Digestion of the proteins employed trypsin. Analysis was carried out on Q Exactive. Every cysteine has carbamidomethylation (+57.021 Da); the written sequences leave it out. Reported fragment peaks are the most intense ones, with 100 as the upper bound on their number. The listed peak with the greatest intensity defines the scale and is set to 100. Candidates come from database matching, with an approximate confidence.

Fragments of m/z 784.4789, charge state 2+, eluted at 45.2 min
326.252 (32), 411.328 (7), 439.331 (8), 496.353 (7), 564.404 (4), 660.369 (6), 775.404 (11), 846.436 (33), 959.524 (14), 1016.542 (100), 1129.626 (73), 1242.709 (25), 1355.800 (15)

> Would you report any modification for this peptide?
No reportable modification.

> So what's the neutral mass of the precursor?
1566.943 Da [(m/z − 1.00728) × 2].

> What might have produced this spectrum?
LVLILGLADELAATR
P(correct): 0.99

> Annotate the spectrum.
326.252 (b3); 439.331 (b4); 660.369 (y6); 775.404 (y7); 846.436 (y8); 959.524 (y9); 1016.542 (y10); 1129.626 (y11); 1242.709 (y12); 1355.800 (y13)

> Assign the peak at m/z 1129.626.
The ion y11 accounts for m/z 1129.626: the last 11 residues (LGLADELAATR), charge 1+.

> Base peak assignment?
Ion y10 is the peak at m/z 1016.542: the last 10 residues (GLADELAATR), charge 1+.

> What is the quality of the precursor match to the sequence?
The m/z should be 784.4745 in theory, so the error is +5.6 ppm.